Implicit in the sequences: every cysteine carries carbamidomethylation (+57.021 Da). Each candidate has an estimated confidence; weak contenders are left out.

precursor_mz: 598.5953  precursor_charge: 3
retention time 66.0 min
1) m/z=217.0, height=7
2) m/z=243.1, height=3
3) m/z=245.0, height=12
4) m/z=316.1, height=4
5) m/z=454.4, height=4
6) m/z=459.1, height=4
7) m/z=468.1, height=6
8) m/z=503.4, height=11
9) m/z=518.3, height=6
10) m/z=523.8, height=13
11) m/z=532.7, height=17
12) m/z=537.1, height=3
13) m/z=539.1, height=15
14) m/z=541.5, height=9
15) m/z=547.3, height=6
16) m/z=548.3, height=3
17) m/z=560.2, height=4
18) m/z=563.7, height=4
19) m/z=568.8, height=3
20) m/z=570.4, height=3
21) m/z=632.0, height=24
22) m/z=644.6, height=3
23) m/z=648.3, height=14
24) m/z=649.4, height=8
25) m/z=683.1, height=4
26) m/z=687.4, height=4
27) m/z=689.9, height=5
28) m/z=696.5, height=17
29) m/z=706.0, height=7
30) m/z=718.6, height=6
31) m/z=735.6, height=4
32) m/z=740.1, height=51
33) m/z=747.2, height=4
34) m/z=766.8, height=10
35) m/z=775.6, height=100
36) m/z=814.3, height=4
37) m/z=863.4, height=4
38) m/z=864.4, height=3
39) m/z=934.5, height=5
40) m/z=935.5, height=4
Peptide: DEASEWATTHEFSQR
Assignment confidence: 99%
Elemental formula: C76H108N22O29
Precursor mass error: -0.7 ppm
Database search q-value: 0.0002
Protein: Presequence protease, mitochondrial (cym1, O42908)
Residues: 890-904
Taxon: Schizosaccharomyces pombe
Measured neutral mass: 1792.764 Da
Residues whose order the peaks leave open: D1-E2, T8-E11, F12-R15
Peak assignments: {"y13^2": 775.6, "y12^2": 740.1, "y10^2": 632.0, "y11^2": 696.5, "y9^2": 539.1, "y5-18": 648.3, "b2": 245.0, "y8^2": 503.4, "y13-18^2 or y13-17^2": 766.8, "a2": 217.0, "b3": 316.1, "y4": 537.1}

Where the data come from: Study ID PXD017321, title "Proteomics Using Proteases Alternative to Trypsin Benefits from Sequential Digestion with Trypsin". The sample material stems from Schizosaccharomyces pombe OY26. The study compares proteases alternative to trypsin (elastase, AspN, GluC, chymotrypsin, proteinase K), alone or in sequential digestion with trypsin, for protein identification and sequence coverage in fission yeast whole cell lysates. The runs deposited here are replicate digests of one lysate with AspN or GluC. The sample: strain: oy26; material: whole cell lysate; extract: in-gel digest with AspN. Enzyme used for proteolysis: Asp-N. Spectra were recorded on LTQ Orbitrap Elite using CID fragmentation. Fragment tolerance: 0.5 m/z.